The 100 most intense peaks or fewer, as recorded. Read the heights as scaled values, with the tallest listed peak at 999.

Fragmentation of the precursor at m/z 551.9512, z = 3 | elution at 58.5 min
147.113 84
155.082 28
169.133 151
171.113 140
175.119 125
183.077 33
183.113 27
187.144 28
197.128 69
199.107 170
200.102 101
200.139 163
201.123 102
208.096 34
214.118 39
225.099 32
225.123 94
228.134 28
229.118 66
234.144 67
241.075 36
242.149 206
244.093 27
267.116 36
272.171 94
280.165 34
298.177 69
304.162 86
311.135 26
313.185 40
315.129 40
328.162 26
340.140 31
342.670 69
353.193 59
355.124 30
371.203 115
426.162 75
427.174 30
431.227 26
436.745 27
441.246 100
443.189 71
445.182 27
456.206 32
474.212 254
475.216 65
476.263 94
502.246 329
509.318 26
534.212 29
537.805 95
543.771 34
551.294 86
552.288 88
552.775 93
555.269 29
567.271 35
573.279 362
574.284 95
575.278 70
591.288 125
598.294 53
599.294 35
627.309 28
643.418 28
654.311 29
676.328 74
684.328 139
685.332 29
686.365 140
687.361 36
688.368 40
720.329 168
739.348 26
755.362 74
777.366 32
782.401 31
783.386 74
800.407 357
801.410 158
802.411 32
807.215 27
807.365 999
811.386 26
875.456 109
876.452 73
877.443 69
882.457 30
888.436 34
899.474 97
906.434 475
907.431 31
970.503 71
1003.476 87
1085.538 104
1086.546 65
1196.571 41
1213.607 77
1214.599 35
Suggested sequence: LQAQQDAVNIVCHSK [0.99]
PTMs: none
Precursor error: +0.8 ppm
Bond coverage: 13 of 14
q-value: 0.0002
Protein: 26S proteasome non-ATPase regulatory subunit 4 (Psmd4, A6K2U1)
Protein positions: 26-40
Precursor neutral mass: 1652.832 Da
Order not shown by the fragments: L1-Q2
Identified fragments: 147.113 y1, 225.123 b2-NH3, 234.144 y2, 242.149 b2, 313.185 b3, 315.129 internal QDA, 328.162 internal QAQ, 340.140 internal VCH, 353.193 y3-H2O, 371.203 y3, 427.174 internal VCHS, 441.246 b4, 443.189 internal AQQD, 456.206 y4-H2O, 474.212 y4, 475.216 y4+i, 555.269 y5-H2O, 573.279 y5, 574.284 y5+i, 598.294 y11-H2O^2, 684.328 b6, 685.332 b6+i, 686.365 y6, 755.362 b7, 782.401 y7-H2O, 783.386 y7-NH3, 800.407 y7, 801.410 y7+i, 802.411 y7+2i, 882.457 y8-NH3, 899.474 y8, 970.503 y9, 1085.538 y10, 1086.546 y10+i, 1196.571 y11-NH3, 1213.607 y11

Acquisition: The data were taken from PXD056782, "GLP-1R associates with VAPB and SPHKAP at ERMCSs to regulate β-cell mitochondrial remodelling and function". Biological source: Rattus norvegicus. Recorded for this sample: material: beta cell line (insulinoma cells); extract: anti-FLAG co-immunoprecipitate, on-bead tryptic digest. For digestion, trypsin was used. Setup: Q Exactive, HCD.